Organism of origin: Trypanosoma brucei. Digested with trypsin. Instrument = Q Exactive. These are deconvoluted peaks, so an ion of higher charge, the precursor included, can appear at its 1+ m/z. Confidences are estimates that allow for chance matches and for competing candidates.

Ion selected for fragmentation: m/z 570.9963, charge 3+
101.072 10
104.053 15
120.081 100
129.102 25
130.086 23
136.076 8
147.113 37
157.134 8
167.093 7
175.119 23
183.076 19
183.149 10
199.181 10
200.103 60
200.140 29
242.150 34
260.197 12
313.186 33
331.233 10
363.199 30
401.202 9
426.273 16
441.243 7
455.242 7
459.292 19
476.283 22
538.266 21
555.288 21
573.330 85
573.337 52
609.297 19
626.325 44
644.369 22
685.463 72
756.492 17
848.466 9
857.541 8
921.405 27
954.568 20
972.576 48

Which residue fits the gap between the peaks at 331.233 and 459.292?
The step is 128.059; glutamine (Q) has residue mass 128.059 and matches it.

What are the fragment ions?
  147.113 y1
  260.197 y2
  331.233 y3
  459.292 y4
  685.463 y6
  756.492 y7
  857.541 y8
  972.576 y9
  200.103 b2
  313.186 b3
  441.243 b4
  555.288 b5
  626.325 b6
  129.102 y1-H2O
  130.086 y1-NH3
  954.568 y9-H2O
  183.076 b2-NH3
  538.266 b5-NH3
  609.297 b6-NH3
  242.150 int QL
  401.202 int AIDT
  426.273 int ALIQ
  101.072 imm Q

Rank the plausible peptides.
AQLQNAIDTALIQAIK, high